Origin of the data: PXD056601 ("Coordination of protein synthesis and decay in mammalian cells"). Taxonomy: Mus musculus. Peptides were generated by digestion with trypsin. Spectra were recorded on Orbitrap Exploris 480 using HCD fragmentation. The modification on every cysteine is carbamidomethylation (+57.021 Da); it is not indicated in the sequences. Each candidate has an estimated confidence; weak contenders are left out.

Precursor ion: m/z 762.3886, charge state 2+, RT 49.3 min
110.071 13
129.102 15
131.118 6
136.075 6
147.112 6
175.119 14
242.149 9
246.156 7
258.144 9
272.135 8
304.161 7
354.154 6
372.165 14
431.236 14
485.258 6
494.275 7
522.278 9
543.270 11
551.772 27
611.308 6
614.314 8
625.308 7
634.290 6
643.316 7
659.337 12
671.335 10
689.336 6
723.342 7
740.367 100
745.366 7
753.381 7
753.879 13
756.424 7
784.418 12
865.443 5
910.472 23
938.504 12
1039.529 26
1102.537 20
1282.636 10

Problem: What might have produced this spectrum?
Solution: RDHLHTLNDFQK (95%)

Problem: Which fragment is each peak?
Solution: imm(H) at 110.071, y1-H2O at 129.102, y1 at 147.112, y2-NH3 at 258.144, b2 at 272.135, b8-H2O++ at 485.258, b4 at 522.278, b9++ at 551.772, b10++ at 625.308, b5 at 659.337, b11++ at 689.336, precursor-H2O++ at 753.381, precursor-NH3++ at 753.879, y7 at 865.443, b9 at 1102.537

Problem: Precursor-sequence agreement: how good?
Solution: -0.9 ppm, based on a calculated m/z of 762.3893.

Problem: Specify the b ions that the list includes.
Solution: b2, b4, b5, b9, b10 and b11.

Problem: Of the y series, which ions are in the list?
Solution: y1 and y7.

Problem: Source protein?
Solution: Putative gag-pol protein (gag-pol, A0A346I7J8), residues 426 to 437; it is shared, with other genes numbering 3.